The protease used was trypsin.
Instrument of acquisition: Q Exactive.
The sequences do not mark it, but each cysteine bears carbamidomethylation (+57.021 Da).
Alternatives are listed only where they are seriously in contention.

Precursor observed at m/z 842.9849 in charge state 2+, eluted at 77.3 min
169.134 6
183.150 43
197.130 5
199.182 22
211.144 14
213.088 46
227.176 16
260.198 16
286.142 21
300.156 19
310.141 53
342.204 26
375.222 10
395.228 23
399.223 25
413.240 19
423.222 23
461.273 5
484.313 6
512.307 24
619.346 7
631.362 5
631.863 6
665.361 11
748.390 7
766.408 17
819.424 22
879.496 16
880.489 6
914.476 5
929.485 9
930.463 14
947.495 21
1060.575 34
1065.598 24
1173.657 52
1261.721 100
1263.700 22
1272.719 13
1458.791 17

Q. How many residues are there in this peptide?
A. Its length is 15 residues.

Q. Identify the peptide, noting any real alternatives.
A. LLDAVLLQAEMLDLK
Confidence: secure

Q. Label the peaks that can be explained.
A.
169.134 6 none
183.150 43 none
197.130 5 none
199.182 22 a_2
211.144 14 none
213.088 46 none
227.176 16 b_2
260.198 16 y_2
286.142 21 internal-DAV
300.156 19 internal-LDA
310.141 53 none
342.204 26 b_3
375.222 10 y_3
395.228 23 b_4-H2O
399.223 25 internal-LDAV
413.240 19 b_4
423.222 23 none
461.273 5 none
484.313 6 a_5
512.307 24 b_5
619.346 7 y_5
631.362 5 none
631.863 6 none
665.361 11 none
748.390 7 y_6
766.408 17 none
819.424 22 y_7
879.496 16 none
880.489 6 none
914.476 5 none
929.485 9 y_8-H2O
930.463 14 y_8-NH3
947.495 21 y_8
1060.575 34 y_9
1065.598 24 none
1173.657 52 y_10
1261.721 100 none
1263.700 22 none
1272.719 13 y_11
1458.791 17 y_13

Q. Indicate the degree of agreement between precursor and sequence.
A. The m/z calculates to 842.9813, so the error is +4.2 ppm.

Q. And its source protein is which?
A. Translation initiation factor IF-2 (infB, Q57AA0), residues 612 to 626.

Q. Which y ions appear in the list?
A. y2, y3, y5, y6, y7, y8, y9, y10, y11 and y13.

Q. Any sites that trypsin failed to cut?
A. No missed cleavages.